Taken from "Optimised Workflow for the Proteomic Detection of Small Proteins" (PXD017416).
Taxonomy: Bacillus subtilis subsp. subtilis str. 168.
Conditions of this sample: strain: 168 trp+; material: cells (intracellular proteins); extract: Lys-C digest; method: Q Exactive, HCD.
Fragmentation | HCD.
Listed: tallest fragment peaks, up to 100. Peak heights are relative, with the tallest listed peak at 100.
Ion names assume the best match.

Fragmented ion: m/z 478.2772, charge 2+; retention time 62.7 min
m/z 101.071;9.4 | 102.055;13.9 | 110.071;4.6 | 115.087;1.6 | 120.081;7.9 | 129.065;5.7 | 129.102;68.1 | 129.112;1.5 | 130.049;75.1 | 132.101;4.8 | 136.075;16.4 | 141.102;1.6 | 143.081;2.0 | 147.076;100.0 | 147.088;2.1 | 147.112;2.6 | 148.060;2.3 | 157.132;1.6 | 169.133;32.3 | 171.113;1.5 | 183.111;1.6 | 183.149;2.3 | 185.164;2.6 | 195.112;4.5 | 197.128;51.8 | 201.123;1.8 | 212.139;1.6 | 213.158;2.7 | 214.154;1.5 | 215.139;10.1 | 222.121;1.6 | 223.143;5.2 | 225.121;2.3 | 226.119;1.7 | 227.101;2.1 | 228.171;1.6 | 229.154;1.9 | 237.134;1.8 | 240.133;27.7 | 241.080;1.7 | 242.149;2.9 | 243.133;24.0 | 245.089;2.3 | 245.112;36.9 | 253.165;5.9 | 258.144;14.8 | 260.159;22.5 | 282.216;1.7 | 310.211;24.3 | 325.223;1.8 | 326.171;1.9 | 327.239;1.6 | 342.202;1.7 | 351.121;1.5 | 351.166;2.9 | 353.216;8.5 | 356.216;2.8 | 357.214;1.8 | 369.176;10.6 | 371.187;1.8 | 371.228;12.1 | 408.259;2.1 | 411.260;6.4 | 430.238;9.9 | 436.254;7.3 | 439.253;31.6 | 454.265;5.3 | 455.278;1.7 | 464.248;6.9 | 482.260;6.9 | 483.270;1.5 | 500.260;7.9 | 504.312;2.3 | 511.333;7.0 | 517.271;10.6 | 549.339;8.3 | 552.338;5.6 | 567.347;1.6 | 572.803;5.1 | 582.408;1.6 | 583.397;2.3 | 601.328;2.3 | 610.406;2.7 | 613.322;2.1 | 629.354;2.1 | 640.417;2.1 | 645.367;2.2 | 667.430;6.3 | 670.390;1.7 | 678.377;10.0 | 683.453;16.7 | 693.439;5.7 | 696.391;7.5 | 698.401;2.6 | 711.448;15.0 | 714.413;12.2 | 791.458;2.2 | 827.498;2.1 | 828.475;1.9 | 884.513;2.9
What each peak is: y1 at 148.060, y2 at 245.112, y5 at 601.328, y6 at 714.413, y7 at 827.498, y8 at 884.513, b2 at 129.065, b3 at 242.149, b5 at 511.333, b6 at 610.406, b7 at 711.448, y1-18 at 130.049, y2-18 at 227.101, b7-18 at 693.439, a2 at 101.071, a3 at 214.154, a6 at 582.408, a7 at 683.453, imm E at 102.055, imm R at 129.112
Top hit: AGLIRVTPE
Match probability: 0.90
Modifications: none | Calculated mass: 954.5498 Da | Precursor error: -10.4 ppm | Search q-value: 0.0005 | Species: Bacillus subtilis | Measured neutral mass: 954.540 Da | Cleavage: one end was not made by the enzyme | Order not shown by the fragments: none